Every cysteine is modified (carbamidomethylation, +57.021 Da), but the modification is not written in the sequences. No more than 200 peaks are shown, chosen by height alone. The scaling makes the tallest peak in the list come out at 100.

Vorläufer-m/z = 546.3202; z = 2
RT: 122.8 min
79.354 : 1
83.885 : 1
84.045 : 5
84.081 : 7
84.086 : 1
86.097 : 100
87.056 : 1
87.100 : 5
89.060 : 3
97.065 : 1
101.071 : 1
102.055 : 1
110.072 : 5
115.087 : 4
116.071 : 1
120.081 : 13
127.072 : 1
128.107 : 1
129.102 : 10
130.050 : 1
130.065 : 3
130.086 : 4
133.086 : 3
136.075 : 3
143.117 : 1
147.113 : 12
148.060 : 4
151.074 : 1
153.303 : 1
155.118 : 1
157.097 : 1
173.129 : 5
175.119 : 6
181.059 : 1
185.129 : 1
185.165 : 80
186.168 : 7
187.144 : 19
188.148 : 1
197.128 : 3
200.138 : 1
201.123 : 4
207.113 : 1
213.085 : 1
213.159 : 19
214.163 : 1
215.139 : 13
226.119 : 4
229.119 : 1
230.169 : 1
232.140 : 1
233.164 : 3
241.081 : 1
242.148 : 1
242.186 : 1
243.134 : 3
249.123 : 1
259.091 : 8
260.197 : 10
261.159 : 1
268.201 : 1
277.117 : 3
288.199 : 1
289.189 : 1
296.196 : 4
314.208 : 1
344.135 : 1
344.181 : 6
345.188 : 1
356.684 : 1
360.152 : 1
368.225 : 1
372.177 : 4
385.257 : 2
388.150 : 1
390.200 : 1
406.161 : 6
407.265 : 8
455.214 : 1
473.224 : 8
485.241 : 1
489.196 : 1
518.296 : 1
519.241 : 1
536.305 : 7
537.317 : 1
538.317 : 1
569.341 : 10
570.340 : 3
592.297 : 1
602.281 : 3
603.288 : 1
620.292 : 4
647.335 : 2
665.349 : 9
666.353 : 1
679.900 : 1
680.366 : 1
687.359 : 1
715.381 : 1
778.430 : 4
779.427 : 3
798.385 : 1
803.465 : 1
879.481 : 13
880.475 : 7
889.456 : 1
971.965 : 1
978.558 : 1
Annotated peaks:
m/z 147.113: y1
m/z 260.197: y2
m/z 407.265: y3
m/z 536.305: y4
m/z 665.349: y5
m/z 778.430: y6
m/z 879.481: y7
m/z 978.558: y8
m/z 213.159: b2
m/z 314.208: b3
m/z 129.102: y1-H2O
m/z 130.086: y1-NH3
m/z 242.186: y2-H2O
m/z 518.296: y4-H2O
m/z 647.335: y5-H2O
m/z 296.196: b3-H2O
m/z 185.165: a2
m/z 537.317: precursor-H2O++
m/z 173.129: internal VT-CO
m/z 187.144: internal TL-CO
m/z 197.128: internal TL-H2O
m/z 201.123: internal VT
m/z 215.139: internal TL
m/z 233.164: internal FL-CO
m/z 241.081: internal EE-H2O
m/z 243.134: internal LE
m/z 249.123: internal EF-CO
m/z 259.091: internal EE
m/z 261.159: internal FL
m/z 277.117: internal EF
m/z 344.181: internal TLE
m/z 372.177: internal LEE
m/z 388.150: internal EEF-H2O
m/z 390.200: internal EFL
m/z 406.161: internal EEF
m/z 473.224: internal TLEE
m/z 519.241: internal LEEF
m/z 84.045: Imm-E-H2O
m/z 84.081: Imm-K-NH3
m/z 86.097: Imm-L/I
m/z 102.055: Imm-E
m/z 120.081: Imm-F
m/z 87.100: Imm-L/I isotope
m/z 186.168: a2 isotope
m/z 188.148: internal TL-CO isotope
m/z 214.163: b2 isotope
m/z 345.188: internal TLE isotope
m/z 666.353: y5 isotope
m/z 779.427: y6 isotope
Peptide call: LVTLEEFLK (confidence 99%)
PTMs: none | Calculated monoisotopic mass: 1090.6274 Da | Cleavages seen: 8 of 8 | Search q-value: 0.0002 | Protein: Nucleobindin-2 (NUCB2, P80303) | Neutral mass: 1090.626 Da | Order not fixed by the main ion series: none

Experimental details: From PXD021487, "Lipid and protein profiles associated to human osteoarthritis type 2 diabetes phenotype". Species sampled: Homo sapiens. Human articular cartilage from osteoarthritis patients with or without type 2 diabetes was profiled to find protein (and lipid) differences linked to the metabolic osteoarthritis/diabetes phenotype. The proteomic part uses label-free shotgun LC-MS/MS of cartilage digests. Sample details: material: cartilage tissue; clinical group: osteoarthritis; extract: tryptic peptide digest. Protease used: trypsin. Acquired on Q Exactive with HCD.